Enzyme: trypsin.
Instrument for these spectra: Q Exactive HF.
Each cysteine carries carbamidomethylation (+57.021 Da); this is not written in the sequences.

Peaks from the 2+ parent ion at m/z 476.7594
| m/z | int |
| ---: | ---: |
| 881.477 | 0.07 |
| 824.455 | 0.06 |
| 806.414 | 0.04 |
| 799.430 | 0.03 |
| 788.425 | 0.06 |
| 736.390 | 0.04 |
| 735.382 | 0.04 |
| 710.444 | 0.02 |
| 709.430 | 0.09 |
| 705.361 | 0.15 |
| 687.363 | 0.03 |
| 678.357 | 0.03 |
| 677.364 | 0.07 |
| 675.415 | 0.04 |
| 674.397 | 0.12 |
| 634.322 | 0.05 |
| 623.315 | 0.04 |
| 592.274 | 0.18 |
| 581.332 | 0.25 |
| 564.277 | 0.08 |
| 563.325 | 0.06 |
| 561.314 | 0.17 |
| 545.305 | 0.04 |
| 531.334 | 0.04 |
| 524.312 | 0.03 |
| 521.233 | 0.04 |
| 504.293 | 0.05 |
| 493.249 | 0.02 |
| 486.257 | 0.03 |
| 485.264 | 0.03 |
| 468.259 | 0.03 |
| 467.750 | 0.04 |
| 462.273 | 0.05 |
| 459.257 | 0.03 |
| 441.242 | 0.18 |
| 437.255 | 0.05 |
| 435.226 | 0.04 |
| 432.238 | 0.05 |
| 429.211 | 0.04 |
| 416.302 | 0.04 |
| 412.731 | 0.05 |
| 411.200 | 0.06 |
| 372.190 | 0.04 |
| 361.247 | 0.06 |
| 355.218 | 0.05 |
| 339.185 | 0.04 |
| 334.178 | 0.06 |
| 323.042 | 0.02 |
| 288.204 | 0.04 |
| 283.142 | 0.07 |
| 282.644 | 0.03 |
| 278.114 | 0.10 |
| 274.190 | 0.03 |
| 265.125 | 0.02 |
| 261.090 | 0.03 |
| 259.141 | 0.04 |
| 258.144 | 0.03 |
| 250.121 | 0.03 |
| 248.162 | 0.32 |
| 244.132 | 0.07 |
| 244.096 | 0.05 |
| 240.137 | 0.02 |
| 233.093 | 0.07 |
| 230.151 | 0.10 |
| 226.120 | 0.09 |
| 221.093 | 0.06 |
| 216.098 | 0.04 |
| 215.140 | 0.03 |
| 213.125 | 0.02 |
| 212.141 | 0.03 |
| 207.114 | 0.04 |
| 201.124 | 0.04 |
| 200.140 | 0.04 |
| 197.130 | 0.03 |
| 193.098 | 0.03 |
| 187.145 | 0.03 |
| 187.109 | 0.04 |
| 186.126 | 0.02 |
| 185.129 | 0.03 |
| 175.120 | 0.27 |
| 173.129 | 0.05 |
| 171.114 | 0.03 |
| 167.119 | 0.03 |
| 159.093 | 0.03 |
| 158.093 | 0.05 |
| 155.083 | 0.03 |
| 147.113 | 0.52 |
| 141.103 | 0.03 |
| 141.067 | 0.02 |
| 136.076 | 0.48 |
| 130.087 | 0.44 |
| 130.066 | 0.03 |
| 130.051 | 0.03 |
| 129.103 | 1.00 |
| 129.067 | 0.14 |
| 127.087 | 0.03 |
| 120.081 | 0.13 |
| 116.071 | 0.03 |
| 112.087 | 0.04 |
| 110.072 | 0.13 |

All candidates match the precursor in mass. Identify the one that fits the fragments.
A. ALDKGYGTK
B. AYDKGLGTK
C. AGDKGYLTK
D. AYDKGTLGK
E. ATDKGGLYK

C.

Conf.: 99%
Assignments:
147.113  y1
248.162  y2
361.247  y3
524.312  y4
581.332  y5
709.430  y6
355.218  y6^2
824.455  y7
412.731  y7^2
881.477  y8
441.242  y8^2
129.067  b2
244.096  b3
372.190  b4
429.211  b5
592.274  b6
705.361  b7
806.414  b8
129.103  y1-H2O
130.087  y1-NH3
230.151  y2-H2O
563.325  y5-H2O
432.238  y8-H2O^2
411.200  b5-H2O
216.098  a3
564.277  a6
677.364  a7
186.126  int(KG)
187.145  int(LT-CO)
193.098  int(GY-CO)
197.130  int(LT-H2O)
215.140  int(LT)
221.093  int(GY)
244.132  int(DK)
334.178  int(GYL)
435.226  int(GYLT)
462.273  int(KGYL)
136.076  imm. Y